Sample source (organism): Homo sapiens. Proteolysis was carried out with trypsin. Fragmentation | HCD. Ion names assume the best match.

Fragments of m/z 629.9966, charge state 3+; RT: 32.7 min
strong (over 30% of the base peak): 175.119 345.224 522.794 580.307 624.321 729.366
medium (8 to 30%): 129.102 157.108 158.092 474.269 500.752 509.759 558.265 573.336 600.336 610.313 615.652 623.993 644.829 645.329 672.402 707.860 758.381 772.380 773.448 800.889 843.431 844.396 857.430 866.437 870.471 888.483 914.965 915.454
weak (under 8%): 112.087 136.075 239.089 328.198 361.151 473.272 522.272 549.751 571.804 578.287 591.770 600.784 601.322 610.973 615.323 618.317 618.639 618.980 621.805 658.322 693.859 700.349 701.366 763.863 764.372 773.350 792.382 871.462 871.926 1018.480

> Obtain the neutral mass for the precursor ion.
The calculation (m/z − 1.00728) × 3 returns 1886.968 Da.

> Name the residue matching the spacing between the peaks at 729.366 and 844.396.
The two peaks differ by 115.030; this matches aspartate (D), residue mass 115.027.

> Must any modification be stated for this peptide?
Modifications to report: none.

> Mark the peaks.
175.12: y1+; 345.22: y3+; 474.27: y4+; 573.34: y5+; 672.40: y6+; 773.45: y7+; 888.48: y8+; 522.79: y9++; 580.31: y10++; 644.83: y11++; 866.44: y14++; 729.37: b5+; 844.40: b6+; 500.75: b7++; 558.27: b8++; 658.32: b10++; 707.86: b11++; 772.38: b12++; 800.89: b13++; 857.43: b14++; 157.11: y1-H2O+; 158.09: y1-NH3+; 328.20: y3-NH3+; 870.47: y8-H2O+; 700.35: y12-H2O++; 549.75: b8-NH3++; 763.86: b12-NH3++; 792.38: b13-NH3++; 623.99: parent-H2O+++; 624.32: parent-NH3+++; 112.09: immonium R-NH3; 645.33: y11++ M+1

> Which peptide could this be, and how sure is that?
RKWEEDRDTVVEGLR - 99%

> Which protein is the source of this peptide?
1-acyl-sn-glycerol-3-phosphate acyltransferase gamma (AGPAT3, Q9NRZ7), residues 146 to 160.

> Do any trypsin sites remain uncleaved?
Missed after R1, K2 and R7; count 3.

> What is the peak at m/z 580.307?
The signal at m/z 580.307 corresponds to y10++, namely the last 10 residues (DRDTVVEGLR), charge 2+.

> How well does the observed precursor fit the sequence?
The calculated m/z comes out at 629.9939, for an error of +4.3 ppm.